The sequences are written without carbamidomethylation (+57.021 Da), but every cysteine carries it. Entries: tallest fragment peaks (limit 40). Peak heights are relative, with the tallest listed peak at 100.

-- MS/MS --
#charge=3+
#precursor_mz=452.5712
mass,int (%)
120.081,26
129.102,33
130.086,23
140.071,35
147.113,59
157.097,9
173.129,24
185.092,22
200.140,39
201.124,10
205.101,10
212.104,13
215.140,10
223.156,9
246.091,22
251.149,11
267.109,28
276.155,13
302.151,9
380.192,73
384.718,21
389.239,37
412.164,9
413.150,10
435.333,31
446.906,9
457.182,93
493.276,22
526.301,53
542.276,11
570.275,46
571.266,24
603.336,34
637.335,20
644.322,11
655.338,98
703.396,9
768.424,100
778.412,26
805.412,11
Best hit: QTMNIIEHIEK - 0.99
Modifications: none
Theoretical neutral mass: 1354.6915 Da
Bond coverage: 6 of 10
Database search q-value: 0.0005
Protein: Uncharacterized protein LOC113504100 isoform X1 (LOC113504100, A0A7E5WPC8)
Position in protein: 748-758
Neutral mass: 1354.692 Da
Fragment assignments: 129.102 is y1-H2O | 130.086 is y1-NH3 | 147.113 is y1 | 212.104 is b2-H2O | 223.156 is internal HI-CO | 246.091 is internal MN | 251.149 is internal HI | 267.109 is internal EH | 276.155 is y2 | 380.192 is internal IEH | 384.718 is y6²⁺ | 389.239 is y3 | 457.182 is b4-H2O | 493.276 is internal IIEH | 526.301 is y4 | 570.275 is b5-H2O | 637.335 is y5-H2O | 655.338 is y5 | 768.424 is y6

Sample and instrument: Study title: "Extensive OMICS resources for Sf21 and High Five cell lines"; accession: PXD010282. The study's record names Spodoptera frugiperda and Trichoplusia ni. Sample conditions: strain: High Five; material: cells; extract: tryptic peptides, high pH reversed-phase prefractionated; method: MaxQuant Andromeda peak list, HCD FTMS. The digesting enzyme was trypsin. The software merged each recognised isotope cluster into one peak at charge 1.